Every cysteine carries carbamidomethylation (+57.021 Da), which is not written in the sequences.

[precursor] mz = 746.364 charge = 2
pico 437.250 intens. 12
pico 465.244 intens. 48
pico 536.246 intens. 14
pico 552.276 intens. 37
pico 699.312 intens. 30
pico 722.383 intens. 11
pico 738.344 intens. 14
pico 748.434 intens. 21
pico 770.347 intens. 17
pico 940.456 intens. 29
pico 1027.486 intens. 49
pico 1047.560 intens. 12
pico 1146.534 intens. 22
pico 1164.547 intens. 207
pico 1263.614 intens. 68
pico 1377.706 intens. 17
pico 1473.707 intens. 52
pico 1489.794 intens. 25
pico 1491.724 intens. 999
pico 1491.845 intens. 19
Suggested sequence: DIVHSGLAYTMER - confident, 99%
Formula: C64H102N18O21S | Calculated monoisotopic mass: 1490.7188 Da | Intensity explained: 91% | Cleavages seen: 7 of 12 | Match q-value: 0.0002 | Neutral mass: 1490.713 Da
What each peak is: {"a4": 437.250, "b4": 465.244, "y4": 536.246, "b5": 552.276, "y5": 699.312, "b7": 722.383, "y6": 770.347, "y8": 940.456, "y9": 1027.486, "y10-H2O": 1146.534, "y10": 1164.547, "y11": 1263.614, "prec": 1491.724}

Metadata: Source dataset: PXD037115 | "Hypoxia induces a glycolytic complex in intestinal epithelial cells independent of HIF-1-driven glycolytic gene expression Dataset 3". The sample was taken from Homo sapiens. Sample conditions: strain: Caco-2; material: cells. Proteins were proteolysed with trypsin. Run on Q Exactive. Where isotope peaks gave a fragment's charge, it was converted to its singly charged m/z.